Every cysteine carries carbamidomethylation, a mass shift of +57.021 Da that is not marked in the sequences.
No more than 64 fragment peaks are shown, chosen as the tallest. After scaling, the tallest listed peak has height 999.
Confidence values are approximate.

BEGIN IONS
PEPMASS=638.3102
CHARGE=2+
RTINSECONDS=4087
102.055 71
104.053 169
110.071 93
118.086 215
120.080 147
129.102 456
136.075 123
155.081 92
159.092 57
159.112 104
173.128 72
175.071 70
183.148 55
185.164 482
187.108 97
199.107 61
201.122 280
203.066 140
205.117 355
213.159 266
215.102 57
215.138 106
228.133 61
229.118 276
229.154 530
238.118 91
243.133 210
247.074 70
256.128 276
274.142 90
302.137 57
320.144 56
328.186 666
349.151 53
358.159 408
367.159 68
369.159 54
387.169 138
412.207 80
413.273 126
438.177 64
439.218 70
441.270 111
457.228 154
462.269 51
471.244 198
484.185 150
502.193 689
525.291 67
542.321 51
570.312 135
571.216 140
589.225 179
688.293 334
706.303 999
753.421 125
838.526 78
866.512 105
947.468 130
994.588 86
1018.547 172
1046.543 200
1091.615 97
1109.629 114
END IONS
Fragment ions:
118.086 → y1 +V
205.117 → y2 +S
320.144 → y3 +D
706.303 → y7
213.159 → b2 +LV
328.186 → b3 +D
441.270 → b4 +L
570.312 → b5 +E
187.108 → y2-18
302.137 → y3-18
688.293 → y7-18
185.164 → a2
413.273 → a4
238.118 → int PGT-18
256.128 → int PGT
358.159 → int DLE
387.169 → int PGTM
457.228 → int VDLE
502.193 → int PGTMD
589.225 → int PGTMDS
102.055 → imm E
104.053 → imm M
Putative peptide: LVDLEPGTMDSV, probability 99%
Modifications: none
Calculated mass: 1274.6064 Da
Precursor error: -0.4 ppm
Share of listed intensity explained: 53%
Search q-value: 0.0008
Measured neutral mass: 1274.606 Da
Residues whose order the peaks leave open: L1-V2, P6-M9

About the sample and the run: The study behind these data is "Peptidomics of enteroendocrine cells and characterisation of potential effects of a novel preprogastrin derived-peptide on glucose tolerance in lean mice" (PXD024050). Species of origin: Mus musculus. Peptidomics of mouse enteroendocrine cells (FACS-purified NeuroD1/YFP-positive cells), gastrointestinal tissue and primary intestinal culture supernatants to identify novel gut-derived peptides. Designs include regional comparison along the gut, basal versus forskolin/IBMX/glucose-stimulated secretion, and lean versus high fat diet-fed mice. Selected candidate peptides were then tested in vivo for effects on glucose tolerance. The peptides were not produced by a protease digestion step. Analysis was carried out on Q Exactive.